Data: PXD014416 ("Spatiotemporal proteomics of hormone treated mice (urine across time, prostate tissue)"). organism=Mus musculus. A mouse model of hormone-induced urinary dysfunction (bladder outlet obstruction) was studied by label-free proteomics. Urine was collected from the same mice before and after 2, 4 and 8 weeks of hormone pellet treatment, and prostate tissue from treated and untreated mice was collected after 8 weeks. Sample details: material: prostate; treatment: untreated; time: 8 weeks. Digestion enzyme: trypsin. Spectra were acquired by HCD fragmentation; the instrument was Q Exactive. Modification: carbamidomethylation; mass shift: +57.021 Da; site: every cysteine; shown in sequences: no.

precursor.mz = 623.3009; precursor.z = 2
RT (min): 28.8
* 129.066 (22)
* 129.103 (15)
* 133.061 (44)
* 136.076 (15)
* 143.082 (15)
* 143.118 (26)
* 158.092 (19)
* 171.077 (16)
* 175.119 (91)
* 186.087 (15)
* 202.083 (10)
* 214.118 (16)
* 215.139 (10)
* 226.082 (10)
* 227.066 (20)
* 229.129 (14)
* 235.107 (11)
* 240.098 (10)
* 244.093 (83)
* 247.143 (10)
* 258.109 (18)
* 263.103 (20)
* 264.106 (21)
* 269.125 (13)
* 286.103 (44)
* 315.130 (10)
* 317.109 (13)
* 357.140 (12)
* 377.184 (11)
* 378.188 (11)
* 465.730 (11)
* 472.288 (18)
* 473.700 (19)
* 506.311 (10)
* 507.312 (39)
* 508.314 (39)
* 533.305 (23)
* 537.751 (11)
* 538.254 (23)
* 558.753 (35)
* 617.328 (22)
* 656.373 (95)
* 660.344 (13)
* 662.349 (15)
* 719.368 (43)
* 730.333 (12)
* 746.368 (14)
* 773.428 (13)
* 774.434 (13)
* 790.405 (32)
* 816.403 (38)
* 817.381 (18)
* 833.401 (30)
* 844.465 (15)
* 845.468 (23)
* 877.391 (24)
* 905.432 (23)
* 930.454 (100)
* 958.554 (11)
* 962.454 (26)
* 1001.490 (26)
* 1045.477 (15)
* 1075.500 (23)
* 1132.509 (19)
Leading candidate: ISNDCPSPLSR
Estimated probability: 95%
Chemical formula: C50H84N16O19S; Mass error: +4.3 ppm; Intensity explained: 19%; Cleavages seen: 6 of 10; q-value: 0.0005; Protein's organism: Mus musculus; Measured neutral mass: 1244.587 Da; Order not shown by the fragments: N3-D4, P6-S7, P8-S10
Fragment ions: 656.373 y6+; 175.119 y1+; 816.403 y7+; 158.092 y1-NH3+; 1132.509 y10+; 472.288 y4+; 1045.477 y9+